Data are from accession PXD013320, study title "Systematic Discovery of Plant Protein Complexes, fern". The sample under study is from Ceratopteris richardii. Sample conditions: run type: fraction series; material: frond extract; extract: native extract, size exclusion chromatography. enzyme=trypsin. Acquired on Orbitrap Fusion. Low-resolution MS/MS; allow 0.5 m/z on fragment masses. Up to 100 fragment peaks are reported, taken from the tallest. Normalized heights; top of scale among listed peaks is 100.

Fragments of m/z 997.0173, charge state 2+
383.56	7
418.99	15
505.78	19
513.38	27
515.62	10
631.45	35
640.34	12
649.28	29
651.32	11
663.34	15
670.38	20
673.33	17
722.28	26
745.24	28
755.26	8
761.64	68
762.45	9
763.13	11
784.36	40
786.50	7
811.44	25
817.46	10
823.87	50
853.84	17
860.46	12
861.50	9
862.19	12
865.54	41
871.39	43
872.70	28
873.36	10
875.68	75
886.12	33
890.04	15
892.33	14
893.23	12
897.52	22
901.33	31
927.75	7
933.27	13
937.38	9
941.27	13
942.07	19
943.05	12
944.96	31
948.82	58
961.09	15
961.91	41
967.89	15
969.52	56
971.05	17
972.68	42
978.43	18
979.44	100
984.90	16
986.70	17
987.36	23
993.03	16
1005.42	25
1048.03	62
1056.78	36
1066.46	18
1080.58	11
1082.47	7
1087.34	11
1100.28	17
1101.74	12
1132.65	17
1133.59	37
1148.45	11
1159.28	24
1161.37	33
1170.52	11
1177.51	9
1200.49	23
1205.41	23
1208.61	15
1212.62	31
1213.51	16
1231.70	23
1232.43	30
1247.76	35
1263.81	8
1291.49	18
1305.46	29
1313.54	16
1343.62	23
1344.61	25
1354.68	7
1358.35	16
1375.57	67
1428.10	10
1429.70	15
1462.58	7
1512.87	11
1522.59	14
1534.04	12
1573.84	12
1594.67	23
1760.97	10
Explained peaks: y7 = 875.68, y12 = 1375.57, y11 = 1247.76, y5 = 649.28, b6-H2O = 513.38, b14 = 1344.61, b13 = 1231.70, y10 = 1132.65, y14 = 1534.04, b15-H2O = 1512.87, y13 = 1462.58
Candidate: STIASASQDGTVIIWTQSK - fairly high
PTMs: none; Elemental formula: C86H141N23O31; Calculated monoisotopic mass: 1992.0164 Da; Precursor error: +1.8 ppm; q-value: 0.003; Protein match: Uncharacterized protein (KP509_07G076900, A0A8T2UDS4); Protein positions: 232-250; Precursor neutral mass: 1992.020 Da